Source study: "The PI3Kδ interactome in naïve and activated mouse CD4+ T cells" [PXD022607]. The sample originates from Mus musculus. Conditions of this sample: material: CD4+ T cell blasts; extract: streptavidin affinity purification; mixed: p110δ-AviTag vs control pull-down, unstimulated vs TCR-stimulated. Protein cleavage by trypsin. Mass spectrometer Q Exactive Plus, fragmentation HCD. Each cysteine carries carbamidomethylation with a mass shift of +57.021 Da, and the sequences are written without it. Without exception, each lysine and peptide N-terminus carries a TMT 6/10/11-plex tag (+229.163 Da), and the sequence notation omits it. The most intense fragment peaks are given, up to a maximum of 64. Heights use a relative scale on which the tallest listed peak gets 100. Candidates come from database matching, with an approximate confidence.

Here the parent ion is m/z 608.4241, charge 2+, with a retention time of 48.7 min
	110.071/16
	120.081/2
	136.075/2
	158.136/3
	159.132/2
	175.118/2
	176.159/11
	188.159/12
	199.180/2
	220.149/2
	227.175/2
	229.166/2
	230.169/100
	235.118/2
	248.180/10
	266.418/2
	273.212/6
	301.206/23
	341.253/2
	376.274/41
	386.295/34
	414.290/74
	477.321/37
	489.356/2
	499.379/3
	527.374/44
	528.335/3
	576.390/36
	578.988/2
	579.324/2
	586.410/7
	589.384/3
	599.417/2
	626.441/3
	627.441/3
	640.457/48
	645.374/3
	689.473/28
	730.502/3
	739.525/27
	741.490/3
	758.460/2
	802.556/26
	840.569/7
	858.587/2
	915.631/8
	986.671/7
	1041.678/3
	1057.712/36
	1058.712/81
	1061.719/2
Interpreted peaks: internal LL-CO 199.180, internal LL 227.175, cleaved tag 230.169, a1 273.212, b1 301.206, y1 376.274, a2 386.295, b2 414.290, y2 489.356, a3 499.379, b3 527.374, y3 576.390, prec-H2O^2+ 599.417, b4 640.457, y4 689.473, y5 802.556, b6 840.569
Candidate sequences: {"ALLISLK": "70%", "ALLLSLK": "30%"}
I/L variants: identical fragment masses.